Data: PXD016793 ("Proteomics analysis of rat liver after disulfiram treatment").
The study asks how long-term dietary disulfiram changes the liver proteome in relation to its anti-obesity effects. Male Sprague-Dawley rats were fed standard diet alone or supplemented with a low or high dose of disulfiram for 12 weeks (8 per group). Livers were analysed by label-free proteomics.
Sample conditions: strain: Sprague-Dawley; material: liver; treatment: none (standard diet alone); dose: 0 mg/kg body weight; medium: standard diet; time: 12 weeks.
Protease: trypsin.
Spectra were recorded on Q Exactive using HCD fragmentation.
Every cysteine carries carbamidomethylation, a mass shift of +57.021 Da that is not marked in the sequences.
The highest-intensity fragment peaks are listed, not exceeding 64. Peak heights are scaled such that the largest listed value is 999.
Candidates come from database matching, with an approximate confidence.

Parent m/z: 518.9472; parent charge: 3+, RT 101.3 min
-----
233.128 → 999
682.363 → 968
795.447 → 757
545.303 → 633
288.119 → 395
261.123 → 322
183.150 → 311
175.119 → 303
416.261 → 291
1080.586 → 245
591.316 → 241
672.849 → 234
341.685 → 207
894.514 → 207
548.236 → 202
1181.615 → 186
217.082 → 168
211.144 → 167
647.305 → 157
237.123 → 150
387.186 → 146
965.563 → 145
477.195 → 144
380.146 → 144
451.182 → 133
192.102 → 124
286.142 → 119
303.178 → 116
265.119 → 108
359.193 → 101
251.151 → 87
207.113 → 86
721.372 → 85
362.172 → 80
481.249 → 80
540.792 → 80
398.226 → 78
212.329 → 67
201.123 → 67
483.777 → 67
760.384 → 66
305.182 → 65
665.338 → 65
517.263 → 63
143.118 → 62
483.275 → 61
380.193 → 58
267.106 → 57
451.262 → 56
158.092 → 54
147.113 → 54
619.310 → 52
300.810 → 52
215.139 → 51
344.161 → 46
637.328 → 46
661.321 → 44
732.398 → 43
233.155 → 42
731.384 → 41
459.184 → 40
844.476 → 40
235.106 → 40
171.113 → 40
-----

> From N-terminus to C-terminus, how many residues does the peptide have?
Residues: 13.

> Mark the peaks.
143.12 AV-CO internal; 158.09 y1-NH3; 171.11 AV internal; 175.12 y1; 183.15 a2; 211.14 b2; 217.08 TD internal; 233.13 PY-CO internal; 237.12 YT-CO internal; 251.15 LH internal; 261.12 PY internal; 265.12 YT internal; 267.11 HE internal; 288.12 TDA internal; 303.18 y2; 341.69 y5++; 344.16 PYT-H2O internal; 362.17 PYT internal; 380.15 YTD internal; 380.19 LHE internal; 387.19 TDAV internal; 398.23 y6++; 416.26 y3; 451.18 YTDA internal; 477.20 PYTD internal; 481.25 y12+++; 483.28 y8++; 483.78 y8++ isotope; 540.79 y9++; 545.30 y4; 548.24 PYTDA internal; 591.32 y10++; 647.31 PYTDAV internal; 661.32 b6; 665.34 y5-NH3; 672.85 y11++; 682.36 y5; 721.37 y12++; 760.38 b7; 795.45 y6; 894.51 y7; 1080.59 y9

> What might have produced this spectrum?
LPYTDAVLHEIQR
Confidence: secure
Lower-ranked matches: none